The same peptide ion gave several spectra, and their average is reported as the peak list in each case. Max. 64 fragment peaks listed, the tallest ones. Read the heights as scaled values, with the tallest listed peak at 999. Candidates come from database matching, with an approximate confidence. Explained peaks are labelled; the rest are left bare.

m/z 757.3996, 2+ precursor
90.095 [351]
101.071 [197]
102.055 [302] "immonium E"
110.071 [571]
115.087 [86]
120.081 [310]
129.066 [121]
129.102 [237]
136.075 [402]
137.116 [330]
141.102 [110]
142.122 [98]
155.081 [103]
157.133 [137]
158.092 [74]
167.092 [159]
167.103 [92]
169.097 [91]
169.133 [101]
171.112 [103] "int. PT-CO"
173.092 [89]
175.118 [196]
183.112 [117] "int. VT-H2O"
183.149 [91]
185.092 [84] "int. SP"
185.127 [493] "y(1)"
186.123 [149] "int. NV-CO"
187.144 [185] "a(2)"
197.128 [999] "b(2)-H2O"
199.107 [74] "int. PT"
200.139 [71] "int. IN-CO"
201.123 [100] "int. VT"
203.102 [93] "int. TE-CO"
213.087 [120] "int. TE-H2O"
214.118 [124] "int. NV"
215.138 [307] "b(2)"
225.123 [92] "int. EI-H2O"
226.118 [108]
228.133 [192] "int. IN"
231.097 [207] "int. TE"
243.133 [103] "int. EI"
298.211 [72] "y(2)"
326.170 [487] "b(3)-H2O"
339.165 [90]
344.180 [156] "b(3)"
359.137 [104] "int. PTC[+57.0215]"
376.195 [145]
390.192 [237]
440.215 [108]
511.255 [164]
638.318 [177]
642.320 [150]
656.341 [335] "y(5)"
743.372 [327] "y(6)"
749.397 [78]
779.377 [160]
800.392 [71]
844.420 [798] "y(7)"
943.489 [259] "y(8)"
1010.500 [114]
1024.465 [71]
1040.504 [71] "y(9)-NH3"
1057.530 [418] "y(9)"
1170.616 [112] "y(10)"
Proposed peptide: LTEINVTSPTC[+57.0215]IR[+10.0083] (confidence 0.99)
Elemental formula: C57[13C]6H110N14[15N]4O22S
Share of listed intensity explained: 56%
From protein: Glutathione synthetase (gshB, P04425)
Organism: Escherichia coli
Stretches of unproven order: L1-T2, P9-C11

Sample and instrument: The sample material stems from Escherichia coli. Fragment ions were generated by HCD.